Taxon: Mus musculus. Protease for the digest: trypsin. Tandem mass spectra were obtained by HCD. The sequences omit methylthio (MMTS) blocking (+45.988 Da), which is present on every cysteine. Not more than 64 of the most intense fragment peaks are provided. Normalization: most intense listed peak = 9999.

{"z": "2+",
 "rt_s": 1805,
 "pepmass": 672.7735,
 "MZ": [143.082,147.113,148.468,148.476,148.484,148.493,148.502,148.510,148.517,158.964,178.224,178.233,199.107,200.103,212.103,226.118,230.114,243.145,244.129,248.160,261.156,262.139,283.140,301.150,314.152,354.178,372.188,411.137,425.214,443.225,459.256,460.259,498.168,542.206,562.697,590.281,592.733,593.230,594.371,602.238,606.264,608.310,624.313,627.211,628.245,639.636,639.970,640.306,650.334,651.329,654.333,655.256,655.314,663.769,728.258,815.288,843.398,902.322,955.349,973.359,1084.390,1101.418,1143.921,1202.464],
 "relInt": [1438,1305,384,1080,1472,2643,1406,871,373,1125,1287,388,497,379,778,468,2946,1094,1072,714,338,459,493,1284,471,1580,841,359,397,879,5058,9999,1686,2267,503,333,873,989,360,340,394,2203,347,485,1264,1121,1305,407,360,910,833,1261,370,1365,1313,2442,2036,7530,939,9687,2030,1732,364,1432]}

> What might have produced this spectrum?
AATQASSTESCDK
Match probability: 0.99
Runners-up: none

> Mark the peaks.
143.082 (b2), 147.113 (y1), 200.103 (int QA), 212.103 (int TQ-H2O), 226.118 (b3-H2O), 230.114 (int TQ), 244.129 (b3), 262.139 (y2), 283.140 (int ATQ-H2O), 301.150 (int ATQ), 354.178 (b4-H2O), 372.188 (b4), 411.137 (y3), 425.214 (b5-H2O), 443.225 (b5), 498.168 (y4), 542.206 (y10-H2O^2), 592.733 (y11-H2O^2), 593.230 (y11-H2O^2 iso1), 627.211 (y5), 628.245 (y12-H2O^2), 663.769 (prec-H2O^2), 728.258 (y6), 815.288 (y7), 902.322 (y8), 955.349 (y9-H2O), 973.359 (y9), 1084.390 (y10-NH3), 1101.418 (y10), 1202.464 (y11)

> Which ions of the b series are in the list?
b2, b3, b4 and b5.

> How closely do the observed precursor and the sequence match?
m/z (calc) = 672.7739; error = -0.7 ppm.

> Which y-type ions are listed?
y1, y2, y3, y4, y5, y6, y7, y8, y9, y10 and y11.

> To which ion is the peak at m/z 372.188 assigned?
The ion b4 accounts for m/z 372.188: the first 4 residues (AATQ), charge 1+.